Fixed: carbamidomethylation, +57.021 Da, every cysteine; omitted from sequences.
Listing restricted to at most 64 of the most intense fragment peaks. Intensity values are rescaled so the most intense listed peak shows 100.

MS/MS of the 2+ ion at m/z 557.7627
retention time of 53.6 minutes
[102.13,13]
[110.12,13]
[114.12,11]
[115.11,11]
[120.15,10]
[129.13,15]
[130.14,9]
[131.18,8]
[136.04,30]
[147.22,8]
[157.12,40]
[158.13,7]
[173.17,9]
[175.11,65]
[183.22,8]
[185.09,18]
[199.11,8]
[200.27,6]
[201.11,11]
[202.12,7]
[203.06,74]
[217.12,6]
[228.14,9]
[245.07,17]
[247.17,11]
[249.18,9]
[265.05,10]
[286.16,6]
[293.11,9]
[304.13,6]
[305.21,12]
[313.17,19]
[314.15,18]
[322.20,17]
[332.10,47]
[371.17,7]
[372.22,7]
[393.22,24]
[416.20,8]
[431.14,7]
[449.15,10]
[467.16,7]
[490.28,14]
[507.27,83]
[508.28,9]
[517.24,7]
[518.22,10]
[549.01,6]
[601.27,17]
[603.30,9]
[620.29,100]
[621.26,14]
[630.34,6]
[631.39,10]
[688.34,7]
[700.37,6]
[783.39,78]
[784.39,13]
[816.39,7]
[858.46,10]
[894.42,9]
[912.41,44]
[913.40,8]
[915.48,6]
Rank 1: SN[Deamidated]EYLNAFR (near certain, 98%)
Molecular formula: C49H71N13O17; Calculated monoisotopic mass: 1113.5091 Da; Intensity explained: 64%; Bonds covered: 6 of 8; Protein: Uncharacterized protein (SPN3US_0022, G5DEB5); Stretches of unproven order: S1-N2, F8-R9
Peak assignments:
immonium F	120.15
immonium Y	136.04
y1-H2O	157.12
y1 or a2	175.11
b2-H2O	185.09
b2	203.06
y2	322.20
b3	332.10
y3	393.22
a4	467.16
y4-NH3	490.28
y4	507.27
y4 iso1	508.28
y5-NH3	603.30
y5	620.29
y5 iso1	621.26
y6	783.39
y6 iso1	784.39
y7-H2O	894.42
y7	912.41
y7 iso1	913.40

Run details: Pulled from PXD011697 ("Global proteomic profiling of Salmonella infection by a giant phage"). Taxon: Salmonella phage SPN3US. Sample conditions: material: cells; medium: M9CA medium with glucose. The peptides come from proteins digested with trypsin. Acquired on Orbitrap Fusion Lumos. The fragment scans are low resolution (about ±0.5 m/z).